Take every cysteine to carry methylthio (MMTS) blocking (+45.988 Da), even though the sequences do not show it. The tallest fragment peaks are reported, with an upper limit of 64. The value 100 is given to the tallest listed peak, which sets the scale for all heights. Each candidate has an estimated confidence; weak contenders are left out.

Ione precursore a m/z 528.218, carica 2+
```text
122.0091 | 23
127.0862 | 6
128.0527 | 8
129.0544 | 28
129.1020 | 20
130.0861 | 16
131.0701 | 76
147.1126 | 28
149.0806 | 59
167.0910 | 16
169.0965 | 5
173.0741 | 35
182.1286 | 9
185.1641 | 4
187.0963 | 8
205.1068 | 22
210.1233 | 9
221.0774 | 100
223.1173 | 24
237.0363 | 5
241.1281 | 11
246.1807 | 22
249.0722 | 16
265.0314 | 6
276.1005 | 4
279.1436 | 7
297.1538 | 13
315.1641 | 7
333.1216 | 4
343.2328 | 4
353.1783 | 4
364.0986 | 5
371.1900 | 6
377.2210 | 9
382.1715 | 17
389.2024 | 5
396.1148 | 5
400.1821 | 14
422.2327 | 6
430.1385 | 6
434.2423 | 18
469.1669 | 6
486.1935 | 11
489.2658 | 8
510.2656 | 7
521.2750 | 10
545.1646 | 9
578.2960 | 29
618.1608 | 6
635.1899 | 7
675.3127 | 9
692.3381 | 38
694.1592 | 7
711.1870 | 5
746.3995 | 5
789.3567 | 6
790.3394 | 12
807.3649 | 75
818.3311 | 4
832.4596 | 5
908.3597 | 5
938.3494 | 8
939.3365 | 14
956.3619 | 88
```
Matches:
1) VCDNGSGMVK (confidence 99%)
PTMs: only the fixed ones; Chemical formula: C40H70N12O15S3; Share of listed intensity explained: 51%; Bond coverage: 9 of 9; Neutral mass: 1054.421 Da
Assigned peaks: {"a2": 221.0774, "y9": 956.3619, "y8": 807.3649, "y7": 692.3381, "y6": 578.2960, "y1": 147.1126, "y2": 246.1807, "y1-H2O": 129.1020, "y4": 434.2423, "b2": 249.0722, "y1-NH3": 130.0861, "y9-NH3": 939.3365, "y8-NH3": 790.3394, "y5": 521.2750, "y3": 377.2210, "y7-NH3": 675.3127, "y9-H2O": 938.3494, "int CD": 265.0314, "y8-H2O": 789.3567, "int CD-CO": 237.0363, "b3": 364.0986, "int GSGM": 333.1216, "int SGM": 276.1005}

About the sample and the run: Sample from Marchantia polymorpha. The protease used was trypsin. Spectra were recorded on Orbitrap Exploris 480 using HCD fragmentation.